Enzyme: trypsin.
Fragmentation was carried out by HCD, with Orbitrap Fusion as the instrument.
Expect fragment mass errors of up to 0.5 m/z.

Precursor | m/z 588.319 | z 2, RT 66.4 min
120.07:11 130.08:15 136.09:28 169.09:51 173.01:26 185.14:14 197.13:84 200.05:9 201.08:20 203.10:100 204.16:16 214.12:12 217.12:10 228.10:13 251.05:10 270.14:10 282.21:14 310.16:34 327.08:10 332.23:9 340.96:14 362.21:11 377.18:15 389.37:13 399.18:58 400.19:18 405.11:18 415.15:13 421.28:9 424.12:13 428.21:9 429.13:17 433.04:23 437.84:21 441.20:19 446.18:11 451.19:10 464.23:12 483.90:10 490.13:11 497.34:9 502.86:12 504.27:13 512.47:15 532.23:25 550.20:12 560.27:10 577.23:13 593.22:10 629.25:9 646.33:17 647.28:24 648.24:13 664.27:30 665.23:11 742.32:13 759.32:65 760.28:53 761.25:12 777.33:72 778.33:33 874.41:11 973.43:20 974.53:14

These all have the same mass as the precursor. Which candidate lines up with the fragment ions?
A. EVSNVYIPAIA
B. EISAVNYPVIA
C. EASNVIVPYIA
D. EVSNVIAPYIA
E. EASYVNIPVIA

E, sequence EASYVNIPVIA.

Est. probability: 0.99
Assignments: 203.10 [y2], 399.18 [y4], 201.08 [b2], 451.19 [b4], 550.20 [b5], 664.27 [b6], 777.33 [b7], 874.41 [b8], 973.43 [b9], 185.14 [y2-18], 270.14 [b3-18], 433.04 [b4-18], 532.23 [b5-18], 646.33 [b6-18], 647.28 [b6-17], 759.32 [b7-18], 173.01 [a2], 136.09 [Imm-Y], 400.19 [y4+i], 648.24 [b6-17+i], 665.23 [b6+i], 778.33 [b7+i], 974.53 [b9+i]